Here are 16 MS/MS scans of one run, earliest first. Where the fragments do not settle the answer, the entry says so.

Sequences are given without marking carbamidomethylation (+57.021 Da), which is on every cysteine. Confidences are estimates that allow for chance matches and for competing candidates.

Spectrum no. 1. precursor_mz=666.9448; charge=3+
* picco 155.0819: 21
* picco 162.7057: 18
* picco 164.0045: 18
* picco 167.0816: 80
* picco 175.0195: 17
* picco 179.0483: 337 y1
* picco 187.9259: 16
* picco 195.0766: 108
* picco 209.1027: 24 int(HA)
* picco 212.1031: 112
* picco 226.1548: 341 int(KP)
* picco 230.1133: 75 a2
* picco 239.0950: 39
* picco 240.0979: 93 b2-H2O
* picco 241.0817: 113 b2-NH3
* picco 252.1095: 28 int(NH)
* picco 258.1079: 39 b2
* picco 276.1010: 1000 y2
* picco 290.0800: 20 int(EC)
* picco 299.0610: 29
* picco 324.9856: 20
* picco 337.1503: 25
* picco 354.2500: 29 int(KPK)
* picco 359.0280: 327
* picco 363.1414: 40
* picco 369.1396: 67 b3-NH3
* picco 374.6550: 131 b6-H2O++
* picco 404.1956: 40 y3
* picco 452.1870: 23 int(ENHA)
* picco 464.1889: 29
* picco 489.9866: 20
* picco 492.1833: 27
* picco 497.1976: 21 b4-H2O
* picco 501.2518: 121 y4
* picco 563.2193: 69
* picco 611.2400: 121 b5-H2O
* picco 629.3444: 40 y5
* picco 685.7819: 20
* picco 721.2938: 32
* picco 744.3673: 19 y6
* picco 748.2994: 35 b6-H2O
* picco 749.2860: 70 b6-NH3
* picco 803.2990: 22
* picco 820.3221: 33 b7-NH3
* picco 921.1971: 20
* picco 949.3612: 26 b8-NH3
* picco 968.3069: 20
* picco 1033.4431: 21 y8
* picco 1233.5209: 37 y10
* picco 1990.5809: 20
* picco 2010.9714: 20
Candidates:
1. QEQENHAECEDKPKPC - 99%
PTMs: only the fixed ones | Precursor error: -4.1 ppm | Explained intensity: 71% | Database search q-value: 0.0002 | Protein: Cytochrome c oxidase copper chaperone (COX17, Q12287) | Order not shown by the fragments: Q1-E2, Q3-H6, A7-E8, C9-E10

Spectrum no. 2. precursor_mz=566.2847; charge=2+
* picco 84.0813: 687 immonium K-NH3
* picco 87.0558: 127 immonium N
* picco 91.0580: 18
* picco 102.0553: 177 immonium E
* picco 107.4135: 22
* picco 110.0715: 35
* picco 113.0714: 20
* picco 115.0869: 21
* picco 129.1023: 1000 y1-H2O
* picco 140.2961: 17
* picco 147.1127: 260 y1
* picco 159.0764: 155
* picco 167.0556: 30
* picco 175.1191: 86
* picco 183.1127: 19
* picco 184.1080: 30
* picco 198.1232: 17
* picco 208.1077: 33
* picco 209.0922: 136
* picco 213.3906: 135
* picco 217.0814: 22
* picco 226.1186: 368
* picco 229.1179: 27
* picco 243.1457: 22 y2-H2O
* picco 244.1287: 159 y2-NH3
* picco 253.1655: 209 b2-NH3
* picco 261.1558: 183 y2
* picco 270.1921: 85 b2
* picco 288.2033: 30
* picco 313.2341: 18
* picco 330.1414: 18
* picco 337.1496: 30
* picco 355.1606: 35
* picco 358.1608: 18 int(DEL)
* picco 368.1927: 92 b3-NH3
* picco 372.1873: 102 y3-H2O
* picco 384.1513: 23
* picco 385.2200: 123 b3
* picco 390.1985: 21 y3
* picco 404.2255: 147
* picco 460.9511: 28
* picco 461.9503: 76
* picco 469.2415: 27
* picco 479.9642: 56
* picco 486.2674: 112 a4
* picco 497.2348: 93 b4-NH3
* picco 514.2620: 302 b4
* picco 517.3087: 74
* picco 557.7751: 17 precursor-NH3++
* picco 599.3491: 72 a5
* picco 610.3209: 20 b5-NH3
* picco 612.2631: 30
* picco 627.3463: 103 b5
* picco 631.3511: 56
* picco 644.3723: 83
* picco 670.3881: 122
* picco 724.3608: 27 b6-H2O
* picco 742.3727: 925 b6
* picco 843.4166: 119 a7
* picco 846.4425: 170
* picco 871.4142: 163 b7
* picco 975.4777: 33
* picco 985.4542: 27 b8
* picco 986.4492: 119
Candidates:
1. IRDELDENK - 99%
PTMs: none | Precursor error: -1.7 ppm | Explained intensity: 69% | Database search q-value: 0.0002 | Protein: Ubiquitin carboxyl-terminal hydrolase 6 (UBP6, P43593) | Order not shown by the fragments: I1-R2

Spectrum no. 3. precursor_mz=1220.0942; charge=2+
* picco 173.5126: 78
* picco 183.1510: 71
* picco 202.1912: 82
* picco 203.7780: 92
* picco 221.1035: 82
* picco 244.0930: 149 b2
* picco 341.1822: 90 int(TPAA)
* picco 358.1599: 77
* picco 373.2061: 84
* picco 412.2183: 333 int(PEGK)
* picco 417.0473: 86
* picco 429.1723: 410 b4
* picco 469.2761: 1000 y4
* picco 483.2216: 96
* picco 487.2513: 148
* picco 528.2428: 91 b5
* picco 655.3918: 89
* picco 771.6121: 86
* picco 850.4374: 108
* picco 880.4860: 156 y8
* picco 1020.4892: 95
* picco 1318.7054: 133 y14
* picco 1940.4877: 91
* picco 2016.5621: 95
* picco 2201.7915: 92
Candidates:
1. NENAVSTDTSTPAAAGAPEGKPPQK picked at isotope +1 - 90%
PTMs: none | Explained intensity: 60% | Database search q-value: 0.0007 | Protein: PAB1-binding protein 1 (PBP1, P53297) | Order not shown by the fragments: N1-E2, N3-A4, S6-T11, P12-A17, P18-K21, P22-K25

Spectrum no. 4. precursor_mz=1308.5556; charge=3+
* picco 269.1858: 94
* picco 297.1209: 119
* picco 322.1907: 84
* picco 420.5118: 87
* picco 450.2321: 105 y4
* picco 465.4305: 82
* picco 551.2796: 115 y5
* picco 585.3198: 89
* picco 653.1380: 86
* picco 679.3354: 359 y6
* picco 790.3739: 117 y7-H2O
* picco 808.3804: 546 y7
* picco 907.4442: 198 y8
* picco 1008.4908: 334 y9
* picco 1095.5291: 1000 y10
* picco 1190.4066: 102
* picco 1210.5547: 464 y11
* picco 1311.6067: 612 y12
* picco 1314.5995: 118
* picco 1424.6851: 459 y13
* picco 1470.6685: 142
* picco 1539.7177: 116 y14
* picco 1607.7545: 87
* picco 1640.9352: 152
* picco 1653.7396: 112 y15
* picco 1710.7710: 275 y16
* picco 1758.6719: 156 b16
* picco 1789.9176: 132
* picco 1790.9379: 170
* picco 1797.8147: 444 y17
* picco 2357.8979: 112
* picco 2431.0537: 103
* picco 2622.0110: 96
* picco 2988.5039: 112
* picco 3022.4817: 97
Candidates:
1. GSTSEINDDNEEHESNGPNVSGNDLTDSTVEQTSSTR picked at isotope +1 - 85%
2. anything else - 15%
PTMs: none | Explained intensity: 72% | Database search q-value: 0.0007 | Protein: Nucleoporin NUP159 (NUP159, P40477) | Order not shown by the fragments: G1-N16, G17-V20, S34-R37

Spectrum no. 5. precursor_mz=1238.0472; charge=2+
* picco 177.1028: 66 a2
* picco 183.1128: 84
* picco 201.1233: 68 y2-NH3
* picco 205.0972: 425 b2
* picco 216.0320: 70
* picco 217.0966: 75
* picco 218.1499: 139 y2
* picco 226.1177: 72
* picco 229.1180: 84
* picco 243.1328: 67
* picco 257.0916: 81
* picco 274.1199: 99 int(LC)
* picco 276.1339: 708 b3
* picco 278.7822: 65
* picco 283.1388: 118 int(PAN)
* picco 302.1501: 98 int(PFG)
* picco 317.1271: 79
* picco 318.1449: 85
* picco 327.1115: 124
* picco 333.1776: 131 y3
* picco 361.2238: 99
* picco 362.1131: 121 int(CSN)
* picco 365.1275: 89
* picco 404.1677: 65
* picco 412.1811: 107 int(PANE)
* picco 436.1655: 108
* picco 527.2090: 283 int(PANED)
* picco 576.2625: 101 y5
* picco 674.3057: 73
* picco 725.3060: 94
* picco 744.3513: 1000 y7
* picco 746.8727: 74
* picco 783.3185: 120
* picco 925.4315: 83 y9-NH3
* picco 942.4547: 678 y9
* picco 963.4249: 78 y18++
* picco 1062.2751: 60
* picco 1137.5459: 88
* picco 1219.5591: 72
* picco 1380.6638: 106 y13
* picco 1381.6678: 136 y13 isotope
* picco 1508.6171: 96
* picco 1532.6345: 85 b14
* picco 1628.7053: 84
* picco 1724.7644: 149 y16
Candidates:
1. FGALCSNPSCPFGHPTPANEDAK picked at isotope +1 - 90%
PTMs: only the fixed ones | Explained intensity: 70% | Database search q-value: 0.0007 | Protein: Nuclear polyadenylated RNA-binding protein NAB2 (NAB2, P32505) | Order not shown by the fragments: F1-G2, L4-C5, S6-N7, P8-C10, P11-H14, P15-T16, P17-A18, N19-E20, A22-K23

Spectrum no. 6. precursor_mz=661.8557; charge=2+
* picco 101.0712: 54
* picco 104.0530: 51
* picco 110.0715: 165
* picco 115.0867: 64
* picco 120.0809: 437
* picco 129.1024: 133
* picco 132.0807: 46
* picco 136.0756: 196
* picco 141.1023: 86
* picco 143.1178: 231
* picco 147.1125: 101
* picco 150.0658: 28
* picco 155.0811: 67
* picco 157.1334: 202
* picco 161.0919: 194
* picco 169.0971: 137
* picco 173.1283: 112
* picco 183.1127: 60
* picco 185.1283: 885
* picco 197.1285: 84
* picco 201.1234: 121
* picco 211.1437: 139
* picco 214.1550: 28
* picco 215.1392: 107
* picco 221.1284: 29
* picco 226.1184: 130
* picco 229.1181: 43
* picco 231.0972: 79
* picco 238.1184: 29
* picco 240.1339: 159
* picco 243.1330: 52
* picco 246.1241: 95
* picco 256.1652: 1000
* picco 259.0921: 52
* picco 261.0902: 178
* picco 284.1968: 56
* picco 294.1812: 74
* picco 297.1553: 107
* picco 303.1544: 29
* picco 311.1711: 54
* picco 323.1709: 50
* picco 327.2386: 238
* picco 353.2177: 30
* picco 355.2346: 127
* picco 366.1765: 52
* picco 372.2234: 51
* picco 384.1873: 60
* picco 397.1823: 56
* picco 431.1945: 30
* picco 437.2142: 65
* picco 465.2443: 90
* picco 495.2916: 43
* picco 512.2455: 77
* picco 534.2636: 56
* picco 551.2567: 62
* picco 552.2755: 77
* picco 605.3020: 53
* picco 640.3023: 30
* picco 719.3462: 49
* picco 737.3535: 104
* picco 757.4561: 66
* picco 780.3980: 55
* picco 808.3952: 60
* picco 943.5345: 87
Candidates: no reliable match

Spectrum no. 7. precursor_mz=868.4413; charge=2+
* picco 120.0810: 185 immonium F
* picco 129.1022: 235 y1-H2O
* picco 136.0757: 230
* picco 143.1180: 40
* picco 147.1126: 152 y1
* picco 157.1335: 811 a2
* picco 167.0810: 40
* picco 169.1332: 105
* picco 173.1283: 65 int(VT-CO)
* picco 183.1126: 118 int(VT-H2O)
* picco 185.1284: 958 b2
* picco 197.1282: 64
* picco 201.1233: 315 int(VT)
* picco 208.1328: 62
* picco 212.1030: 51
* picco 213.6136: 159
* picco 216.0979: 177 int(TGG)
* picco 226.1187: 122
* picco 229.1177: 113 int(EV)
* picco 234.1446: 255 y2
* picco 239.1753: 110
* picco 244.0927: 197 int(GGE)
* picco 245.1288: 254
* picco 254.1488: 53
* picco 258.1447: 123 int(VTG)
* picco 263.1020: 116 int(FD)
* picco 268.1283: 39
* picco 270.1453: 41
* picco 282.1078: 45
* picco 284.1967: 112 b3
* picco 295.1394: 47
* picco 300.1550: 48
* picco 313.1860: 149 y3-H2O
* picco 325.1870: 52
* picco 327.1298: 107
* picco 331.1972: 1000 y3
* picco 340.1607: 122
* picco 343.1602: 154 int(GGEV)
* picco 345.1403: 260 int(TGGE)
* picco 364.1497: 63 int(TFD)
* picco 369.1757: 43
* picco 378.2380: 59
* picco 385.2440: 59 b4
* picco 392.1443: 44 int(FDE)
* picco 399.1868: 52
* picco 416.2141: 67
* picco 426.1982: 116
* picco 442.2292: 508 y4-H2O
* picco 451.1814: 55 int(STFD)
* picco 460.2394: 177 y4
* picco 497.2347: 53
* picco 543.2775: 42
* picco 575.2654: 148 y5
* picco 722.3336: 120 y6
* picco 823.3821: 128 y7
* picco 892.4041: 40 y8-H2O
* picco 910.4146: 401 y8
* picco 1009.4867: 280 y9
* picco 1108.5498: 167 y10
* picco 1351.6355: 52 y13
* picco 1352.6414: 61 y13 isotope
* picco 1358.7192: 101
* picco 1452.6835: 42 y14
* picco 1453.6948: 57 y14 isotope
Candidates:
1. ALVTGGEVVSTFDEPSK - 99%
PTMs: none | Precursor error: +0.3 ppm | Explained intensity: 77% | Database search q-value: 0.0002 | Protein: T-complex protein 1 subunit beta (CCT2, P39076) | Order not shown by the fragments: A1-L2, G5-E7

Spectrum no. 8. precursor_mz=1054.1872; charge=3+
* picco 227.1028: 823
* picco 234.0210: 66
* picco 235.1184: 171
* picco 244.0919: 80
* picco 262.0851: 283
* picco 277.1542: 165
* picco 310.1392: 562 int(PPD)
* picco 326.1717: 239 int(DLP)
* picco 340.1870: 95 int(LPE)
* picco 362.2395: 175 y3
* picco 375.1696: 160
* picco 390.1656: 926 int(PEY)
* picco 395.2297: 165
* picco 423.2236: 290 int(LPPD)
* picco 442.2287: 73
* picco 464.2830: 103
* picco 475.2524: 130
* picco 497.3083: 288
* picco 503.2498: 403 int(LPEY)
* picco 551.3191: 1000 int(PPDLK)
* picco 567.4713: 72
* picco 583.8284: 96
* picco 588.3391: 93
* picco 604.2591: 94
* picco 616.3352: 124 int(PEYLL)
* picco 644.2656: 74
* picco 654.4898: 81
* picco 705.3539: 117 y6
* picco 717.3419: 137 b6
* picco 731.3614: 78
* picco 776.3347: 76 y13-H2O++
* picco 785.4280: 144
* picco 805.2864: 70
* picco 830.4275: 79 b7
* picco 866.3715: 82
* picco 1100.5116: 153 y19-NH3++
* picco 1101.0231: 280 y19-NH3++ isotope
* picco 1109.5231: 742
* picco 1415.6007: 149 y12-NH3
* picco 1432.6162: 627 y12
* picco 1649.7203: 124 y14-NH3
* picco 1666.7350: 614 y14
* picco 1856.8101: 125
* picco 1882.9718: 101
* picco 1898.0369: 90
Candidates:
1. VDLPEYLLPPDLKPHPEEENENNDSKK picked at isotope +1 - 60%
2. anything else - 40%

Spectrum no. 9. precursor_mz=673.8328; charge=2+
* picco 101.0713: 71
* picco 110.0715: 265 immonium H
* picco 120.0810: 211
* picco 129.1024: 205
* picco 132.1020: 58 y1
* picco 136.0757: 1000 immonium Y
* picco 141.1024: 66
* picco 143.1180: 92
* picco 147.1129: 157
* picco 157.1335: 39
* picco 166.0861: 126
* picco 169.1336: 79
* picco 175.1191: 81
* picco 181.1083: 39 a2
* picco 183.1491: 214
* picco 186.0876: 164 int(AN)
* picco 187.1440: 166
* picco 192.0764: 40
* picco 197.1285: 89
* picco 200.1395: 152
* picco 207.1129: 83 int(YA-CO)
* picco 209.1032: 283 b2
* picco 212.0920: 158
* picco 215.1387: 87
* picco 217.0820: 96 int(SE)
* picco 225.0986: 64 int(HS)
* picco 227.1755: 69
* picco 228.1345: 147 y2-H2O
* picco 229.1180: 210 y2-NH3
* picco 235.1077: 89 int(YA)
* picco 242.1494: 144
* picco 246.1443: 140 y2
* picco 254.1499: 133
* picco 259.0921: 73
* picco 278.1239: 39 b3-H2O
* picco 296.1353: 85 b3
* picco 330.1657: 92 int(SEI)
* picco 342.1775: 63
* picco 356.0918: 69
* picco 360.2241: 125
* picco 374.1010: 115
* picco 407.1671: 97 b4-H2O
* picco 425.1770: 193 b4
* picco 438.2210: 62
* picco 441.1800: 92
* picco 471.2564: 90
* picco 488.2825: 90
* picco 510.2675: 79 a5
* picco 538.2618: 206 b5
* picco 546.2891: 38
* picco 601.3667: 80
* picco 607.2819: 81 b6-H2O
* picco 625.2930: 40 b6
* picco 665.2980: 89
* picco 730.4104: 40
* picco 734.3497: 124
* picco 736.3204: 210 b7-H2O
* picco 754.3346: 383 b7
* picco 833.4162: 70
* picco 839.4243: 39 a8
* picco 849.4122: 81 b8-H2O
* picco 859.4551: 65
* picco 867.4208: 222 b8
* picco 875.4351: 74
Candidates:
1. AHSEISELYANL - 99%
PTMs: none | Precursor error: -0.3 ppm | Explained intensity: 55% | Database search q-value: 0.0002 | Protein: U3 small nucleolar RNA-associated protein MPP10 (MPP10, P47083) | Order not shown by the fragments: A1-H2, Y9-A10

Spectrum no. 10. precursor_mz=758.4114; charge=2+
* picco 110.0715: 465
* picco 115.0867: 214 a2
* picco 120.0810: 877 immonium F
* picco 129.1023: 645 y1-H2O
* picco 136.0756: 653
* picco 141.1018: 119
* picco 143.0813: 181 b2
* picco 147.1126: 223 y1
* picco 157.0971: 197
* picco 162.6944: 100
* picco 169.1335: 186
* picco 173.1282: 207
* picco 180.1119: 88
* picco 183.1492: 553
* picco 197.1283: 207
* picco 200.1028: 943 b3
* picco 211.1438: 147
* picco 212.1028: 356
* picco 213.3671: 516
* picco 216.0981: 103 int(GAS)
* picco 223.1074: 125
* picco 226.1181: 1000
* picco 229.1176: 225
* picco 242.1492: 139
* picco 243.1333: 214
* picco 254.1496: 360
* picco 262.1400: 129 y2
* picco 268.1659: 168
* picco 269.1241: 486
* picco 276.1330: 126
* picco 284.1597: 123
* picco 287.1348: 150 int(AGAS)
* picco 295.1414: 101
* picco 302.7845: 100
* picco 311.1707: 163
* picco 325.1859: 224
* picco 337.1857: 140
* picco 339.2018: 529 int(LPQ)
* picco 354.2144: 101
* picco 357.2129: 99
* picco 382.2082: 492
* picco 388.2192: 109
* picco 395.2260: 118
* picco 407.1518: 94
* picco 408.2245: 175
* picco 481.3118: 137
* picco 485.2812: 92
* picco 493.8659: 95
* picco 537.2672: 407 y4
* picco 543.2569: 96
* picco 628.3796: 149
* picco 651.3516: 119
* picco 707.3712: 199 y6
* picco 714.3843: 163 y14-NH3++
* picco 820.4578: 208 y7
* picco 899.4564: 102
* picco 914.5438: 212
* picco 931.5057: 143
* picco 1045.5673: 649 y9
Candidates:
1. AAGASLPQLGLFQDK - 95%
PTMs: none | Precursor error: -0.7 ppm | Explained intensity: 36% | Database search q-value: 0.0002 | Protein: Pyruvate carboxylase 1 (PYC1, P11154) | Order not shown by the fragments: A4-L6, P7-Q8, G10-L11, F12-Q13

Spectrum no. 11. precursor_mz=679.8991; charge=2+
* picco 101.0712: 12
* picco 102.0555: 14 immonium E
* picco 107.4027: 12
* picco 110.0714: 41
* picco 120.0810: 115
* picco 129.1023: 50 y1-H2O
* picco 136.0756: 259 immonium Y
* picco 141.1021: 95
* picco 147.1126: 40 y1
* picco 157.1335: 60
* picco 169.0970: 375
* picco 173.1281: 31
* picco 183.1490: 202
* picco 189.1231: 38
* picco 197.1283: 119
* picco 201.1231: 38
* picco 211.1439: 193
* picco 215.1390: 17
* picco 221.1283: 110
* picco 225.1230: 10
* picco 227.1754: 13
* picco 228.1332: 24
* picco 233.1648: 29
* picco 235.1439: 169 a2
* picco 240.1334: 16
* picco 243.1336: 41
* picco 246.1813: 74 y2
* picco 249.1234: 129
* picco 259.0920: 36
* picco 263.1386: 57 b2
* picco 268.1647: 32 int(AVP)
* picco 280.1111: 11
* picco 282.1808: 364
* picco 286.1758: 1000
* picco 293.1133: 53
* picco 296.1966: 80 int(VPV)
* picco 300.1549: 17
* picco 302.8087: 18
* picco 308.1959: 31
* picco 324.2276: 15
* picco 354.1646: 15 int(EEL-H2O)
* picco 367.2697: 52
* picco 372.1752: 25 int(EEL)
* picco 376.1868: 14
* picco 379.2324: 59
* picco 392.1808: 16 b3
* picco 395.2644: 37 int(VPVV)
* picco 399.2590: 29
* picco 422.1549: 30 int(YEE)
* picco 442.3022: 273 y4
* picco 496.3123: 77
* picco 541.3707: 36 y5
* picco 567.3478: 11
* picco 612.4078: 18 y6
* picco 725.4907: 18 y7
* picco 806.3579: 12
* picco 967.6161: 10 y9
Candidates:
1. VYEELLAVPVVK - 95%
PTMs: none | Precursor error: -1.5 ppm | Explained intensity: 26% | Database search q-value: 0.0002 | Protein: Putative proline--tRNA ligase YHR020W (YHR020W, P38708) | Order not shown by the fragments: V1-Y2, E4-L5, P9-V10

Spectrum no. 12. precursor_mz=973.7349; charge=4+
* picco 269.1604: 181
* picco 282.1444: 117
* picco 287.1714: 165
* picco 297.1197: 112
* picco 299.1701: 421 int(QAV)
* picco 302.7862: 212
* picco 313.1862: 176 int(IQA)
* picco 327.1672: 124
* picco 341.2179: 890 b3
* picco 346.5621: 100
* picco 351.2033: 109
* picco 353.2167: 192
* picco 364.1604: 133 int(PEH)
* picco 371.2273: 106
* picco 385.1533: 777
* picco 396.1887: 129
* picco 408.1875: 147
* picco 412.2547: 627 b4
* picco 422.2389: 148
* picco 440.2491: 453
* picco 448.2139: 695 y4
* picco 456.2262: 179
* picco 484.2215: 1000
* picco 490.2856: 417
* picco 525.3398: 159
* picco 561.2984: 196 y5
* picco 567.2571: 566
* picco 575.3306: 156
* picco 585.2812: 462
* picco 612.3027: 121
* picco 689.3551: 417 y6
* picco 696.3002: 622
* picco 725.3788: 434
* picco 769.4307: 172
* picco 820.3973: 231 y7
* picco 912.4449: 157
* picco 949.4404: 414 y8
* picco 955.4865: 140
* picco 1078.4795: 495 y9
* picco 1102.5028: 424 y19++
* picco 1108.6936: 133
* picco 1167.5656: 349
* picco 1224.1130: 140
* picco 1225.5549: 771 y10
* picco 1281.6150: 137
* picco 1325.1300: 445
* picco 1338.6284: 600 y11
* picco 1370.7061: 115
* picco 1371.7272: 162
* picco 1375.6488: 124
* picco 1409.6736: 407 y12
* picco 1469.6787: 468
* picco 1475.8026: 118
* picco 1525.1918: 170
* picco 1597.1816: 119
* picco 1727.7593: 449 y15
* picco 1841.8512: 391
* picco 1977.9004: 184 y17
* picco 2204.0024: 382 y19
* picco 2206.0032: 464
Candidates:
1. VIQAVGGSIQSTTSDIKPEHLGTCALFEEMQIGSER picked at isotope +3 - 90%
PTMs: only the fixed ones | Explained intensity: 42% | Protein: T-complex protein 1 subunit eta (CCT7, P42943) | Order not shown by the fragments: V1-Q3, V5-K17, P18-E19, H20-L21, G22-C24, G33-R36

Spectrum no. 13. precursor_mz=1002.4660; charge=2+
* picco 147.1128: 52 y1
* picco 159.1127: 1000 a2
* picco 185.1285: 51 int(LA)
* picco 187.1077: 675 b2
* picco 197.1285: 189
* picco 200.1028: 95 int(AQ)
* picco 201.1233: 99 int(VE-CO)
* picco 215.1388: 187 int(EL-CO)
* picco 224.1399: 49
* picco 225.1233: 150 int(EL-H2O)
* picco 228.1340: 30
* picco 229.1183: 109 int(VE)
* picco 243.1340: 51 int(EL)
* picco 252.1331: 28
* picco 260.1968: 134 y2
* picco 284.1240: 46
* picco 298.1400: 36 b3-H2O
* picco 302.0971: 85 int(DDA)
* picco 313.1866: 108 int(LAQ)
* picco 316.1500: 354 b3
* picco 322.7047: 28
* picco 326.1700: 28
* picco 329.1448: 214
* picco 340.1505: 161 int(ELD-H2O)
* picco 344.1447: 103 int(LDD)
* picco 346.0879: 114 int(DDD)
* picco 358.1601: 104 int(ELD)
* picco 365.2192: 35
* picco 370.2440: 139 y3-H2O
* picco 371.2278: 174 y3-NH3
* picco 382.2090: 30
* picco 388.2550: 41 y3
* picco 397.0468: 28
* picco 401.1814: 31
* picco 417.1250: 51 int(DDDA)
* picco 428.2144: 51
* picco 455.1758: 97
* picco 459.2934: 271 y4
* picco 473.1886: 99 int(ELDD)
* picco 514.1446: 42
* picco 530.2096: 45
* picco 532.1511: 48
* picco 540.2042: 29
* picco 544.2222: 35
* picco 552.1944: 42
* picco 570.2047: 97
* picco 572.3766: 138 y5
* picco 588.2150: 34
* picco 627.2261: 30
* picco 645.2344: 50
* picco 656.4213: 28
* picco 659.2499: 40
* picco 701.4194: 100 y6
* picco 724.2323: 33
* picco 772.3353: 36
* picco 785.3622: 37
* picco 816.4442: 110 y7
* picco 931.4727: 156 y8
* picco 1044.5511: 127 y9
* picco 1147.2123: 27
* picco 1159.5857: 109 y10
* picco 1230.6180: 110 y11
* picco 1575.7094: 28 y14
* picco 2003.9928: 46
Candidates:
1. SVELDDDADLDDELAQLK - 99%
PTMs: none | Precursor error: -2.2 ppm | Explained intensity: 77% | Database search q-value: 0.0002 | Protein: Enhancer of translation termination 1 (ETT1, Q08421) | Order not shown by the fragments: S1-V2

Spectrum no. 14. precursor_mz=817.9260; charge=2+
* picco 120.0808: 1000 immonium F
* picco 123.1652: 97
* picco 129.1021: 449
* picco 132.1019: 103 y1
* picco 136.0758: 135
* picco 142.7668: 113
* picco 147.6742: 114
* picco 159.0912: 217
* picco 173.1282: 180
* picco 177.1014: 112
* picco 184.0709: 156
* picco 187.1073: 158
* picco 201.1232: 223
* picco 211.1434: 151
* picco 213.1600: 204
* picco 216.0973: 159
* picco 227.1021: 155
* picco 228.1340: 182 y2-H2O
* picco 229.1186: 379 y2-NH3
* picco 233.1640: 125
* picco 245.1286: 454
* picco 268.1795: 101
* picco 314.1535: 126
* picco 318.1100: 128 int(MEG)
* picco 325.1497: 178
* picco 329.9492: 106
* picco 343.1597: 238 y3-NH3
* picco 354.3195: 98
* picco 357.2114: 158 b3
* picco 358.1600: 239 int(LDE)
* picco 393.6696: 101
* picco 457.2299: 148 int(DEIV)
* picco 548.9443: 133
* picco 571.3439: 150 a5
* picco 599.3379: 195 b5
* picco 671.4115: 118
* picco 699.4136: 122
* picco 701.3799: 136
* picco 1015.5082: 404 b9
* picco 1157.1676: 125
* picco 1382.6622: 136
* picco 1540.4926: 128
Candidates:
1. KLDEIVMEGFLNNL - 80%
2. anything else - 20%

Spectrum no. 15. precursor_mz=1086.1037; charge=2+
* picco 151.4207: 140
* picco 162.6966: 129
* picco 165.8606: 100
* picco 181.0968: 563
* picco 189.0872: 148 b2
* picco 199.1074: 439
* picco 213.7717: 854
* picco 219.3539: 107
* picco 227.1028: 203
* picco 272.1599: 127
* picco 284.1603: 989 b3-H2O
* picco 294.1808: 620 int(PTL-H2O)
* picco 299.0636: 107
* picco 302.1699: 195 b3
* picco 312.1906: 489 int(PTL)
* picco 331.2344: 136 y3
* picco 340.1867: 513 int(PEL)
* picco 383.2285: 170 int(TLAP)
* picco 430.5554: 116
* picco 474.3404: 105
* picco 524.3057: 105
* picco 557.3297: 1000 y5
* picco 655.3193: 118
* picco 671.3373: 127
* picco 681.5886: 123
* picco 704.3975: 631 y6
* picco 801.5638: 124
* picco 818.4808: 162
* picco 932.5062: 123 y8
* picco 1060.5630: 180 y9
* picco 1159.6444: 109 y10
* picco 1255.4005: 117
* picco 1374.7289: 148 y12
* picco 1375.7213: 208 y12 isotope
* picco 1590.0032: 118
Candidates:
1. STLAPTLISQVQDIFPELAK - 90%
PTMs: none | Precursor error: +2.0 ppm | Explained intensity: 59% | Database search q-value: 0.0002 | Protein: Alanine--tRNA ligase, mitochondrial (ALA1, P40825) | Order not shown by the fragments: S1-T2, A4-I8, S9-Q10, D13-I14, P16-E17, L18-K20

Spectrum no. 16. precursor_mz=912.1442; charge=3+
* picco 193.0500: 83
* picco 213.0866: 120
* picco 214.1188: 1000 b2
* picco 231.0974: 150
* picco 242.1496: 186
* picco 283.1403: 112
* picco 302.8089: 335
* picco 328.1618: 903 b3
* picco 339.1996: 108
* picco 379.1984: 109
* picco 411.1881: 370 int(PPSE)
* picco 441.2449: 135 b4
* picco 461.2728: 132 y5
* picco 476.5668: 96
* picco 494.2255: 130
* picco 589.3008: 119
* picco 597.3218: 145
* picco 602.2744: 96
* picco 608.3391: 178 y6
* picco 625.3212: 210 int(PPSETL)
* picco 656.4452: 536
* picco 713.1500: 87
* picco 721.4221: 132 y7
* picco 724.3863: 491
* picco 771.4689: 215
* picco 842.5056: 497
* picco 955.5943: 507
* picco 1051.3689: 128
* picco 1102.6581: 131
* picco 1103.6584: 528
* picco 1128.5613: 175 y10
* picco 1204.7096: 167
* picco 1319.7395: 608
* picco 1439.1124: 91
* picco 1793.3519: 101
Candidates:
1. VNNIPPSETLVITDLDYELFGGSIK - 90%
PTMs: none | Precursor error: -0.2 ppm | Explained intensity: 35% | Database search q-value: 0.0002 | Protein: Protein SCP160 (SCP160, P06105) | Order not shown by the fragments: V1-N2, P5-L15, D16-E18, G21-K25

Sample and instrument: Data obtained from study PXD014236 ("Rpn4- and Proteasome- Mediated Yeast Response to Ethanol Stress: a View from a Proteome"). Sample origin: Saccharomyces cerevisiae. Baker's yeast strains (wild type, RPN4 deletion, and reduced-proteasome PRE1 promoter mutant) were exposed briefly to ethanol. The proteomes were compared to see how the ubiquitin-proteasome system and Rpn4 shape the ethanol stress response. Sample conditions: medium: YPD. The digestion used trypsin. MS used: Q Exactive HF.